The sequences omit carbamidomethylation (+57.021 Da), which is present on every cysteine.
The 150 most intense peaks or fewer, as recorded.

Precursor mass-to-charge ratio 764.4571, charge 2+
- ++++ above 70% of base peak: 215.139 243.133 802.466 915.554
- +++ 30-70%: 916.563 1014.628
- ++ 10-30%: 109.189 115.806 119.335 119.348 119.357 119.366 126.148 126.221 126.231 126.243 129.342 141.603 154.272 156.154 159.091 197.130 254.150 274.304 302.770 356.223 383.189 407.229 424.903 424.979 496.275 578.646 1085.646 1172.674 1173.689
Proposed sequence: EILSAVLGDLSALVK (0.90)
PTMs: none | Elemental formula: C69H122N16O22 | Theoretical neutral mass: 1526.8920 Da | Explained intensity: 52% | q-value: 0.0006 | From protein: LD47413p (CG6316, Q8SZY9) | Location: 261-275 | Taxon: Drosophila melanogaster | Measured neutral mass: 1526.900 Da
Ion assignments:
m/z 802.466: y8
m/z 915.554: y9
m/z 1014.628: y10
m/z 1085.646: y11
m/z 1172.674: y12
m/z 243.133: b2
m/z 356.223: b3
m/z 496.275: b5-H2O
m/z 215.139: a2
m/z 916.563: y9 isotope

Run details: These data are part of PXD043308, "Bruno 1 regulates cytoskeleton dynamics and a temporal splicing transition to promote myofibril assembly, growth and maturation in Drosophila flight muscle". The specimen is from Drosophila melanogaster. The sample: material: flight muscle. The enzyme used for digestion was trypsin. These are HCD spectra acquired on Q Exactive HF.